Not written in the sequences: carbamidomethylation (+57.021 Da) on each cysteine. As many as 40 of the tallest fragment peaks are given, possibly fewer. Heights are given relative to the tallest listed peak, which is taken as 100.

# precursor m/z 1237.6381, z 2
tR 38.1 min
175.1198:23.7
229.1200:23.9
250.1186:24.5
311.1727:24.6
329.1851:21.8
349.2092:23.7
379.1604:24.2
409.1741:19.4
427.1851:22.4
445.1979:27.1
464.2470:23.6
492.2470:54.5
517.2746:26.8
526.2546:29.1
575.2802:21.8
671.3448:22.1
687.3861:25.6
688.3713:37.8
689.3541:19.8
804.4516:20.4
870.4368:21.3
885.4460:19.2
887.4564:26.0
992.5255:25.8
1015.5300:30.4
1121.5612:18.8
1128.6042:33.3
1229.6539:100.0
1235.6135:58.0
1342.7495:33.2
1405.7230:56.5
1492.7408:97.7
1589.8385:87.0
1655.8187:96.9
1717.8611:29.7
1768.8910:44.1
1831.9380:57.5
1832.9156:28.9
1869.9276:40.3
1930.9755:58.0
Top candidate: ITNYLTLYSGINESTLENVTTK
Estimated confidence: very high
Elemental formula: C109H176N26O39
Calculated mass: 2473.2588 Da
Share of listed intensity explained: 45%
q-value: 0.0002
Identified fragments:
  311.1727 b3-H2O
  329.1851 b3
  349.2092 y3
  379.1604 internal-TNY
  492.2470 b4
  688.3713 b6-H2O
  689.3541 b6-NH3
  804.4516 y7
  992.5255 y9
  1121.5612 y10
  1235.6135 y11
  1405.7230 y13
  1492.7408 y14
  1655.8187 y15
  1768.8910 y16
  1869.9276 y17

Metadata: The proteins were cleaved with trypsin. The fragmentation method was HCD.